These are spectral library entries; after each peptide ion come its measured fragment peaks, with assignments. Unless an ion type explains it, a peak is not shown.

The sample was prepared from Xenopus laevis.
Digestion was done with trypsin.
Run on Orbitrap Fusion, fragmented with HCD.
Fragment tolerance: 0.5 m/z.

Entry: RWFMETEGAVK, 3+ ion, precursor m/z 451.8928
129.16 100 a1 or y1-H2O
147.02 87 y1
246.02 29 y2
343.19 30 b2
374.23 49 y4
462.13 58 a3
490.20 92 b3
503.25 25 y5
593.32 28 a4
604.22 68 y6 or b10++
621.15 53 b4
622.13 23 b4 13C
715.23 23 y7-H2O
733.18 19 y7
750.26 18 b5
Confidence: 0.99

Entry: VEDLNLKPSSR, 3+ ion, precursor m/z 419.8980
175.05 25 y1
201.08 43 a2
229.07 21 b2
245.04 20 y2-NH3
349.08 9 y3
401.28 16 y7++
446.11 100 y4
447.08 21 y4 13C
457.69 17 y8++
515.12 11 y9++
574.21 32 y5
575.18 14 y5 13C
579.84 12 y10++
687.32 23 y6
688.35 7 y6 13C
801.38 18 y7
802.30 11 y7 13C
Confidence: 0.99

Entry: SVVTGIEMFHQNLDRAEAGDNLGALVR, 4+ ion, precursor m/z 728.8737
159.00 88 a2
169.09 10 b2-H2O
187.04 42 b2
286.12 13 b3
515.23 27 y5
650.49 8 y18+++
671.52 11 y13++
742.52 11 y7
786.25 10 b14++ or y21+++
876.93 100 y24+++
906.93 22 y17++
909.68 52 y25+++
975.16 41 y18++
1114.24 19 y20++
1143.34 14 b21++
1178.72 21 y21++
1263.74 9 y23++ or b24++
Confidence: 0.99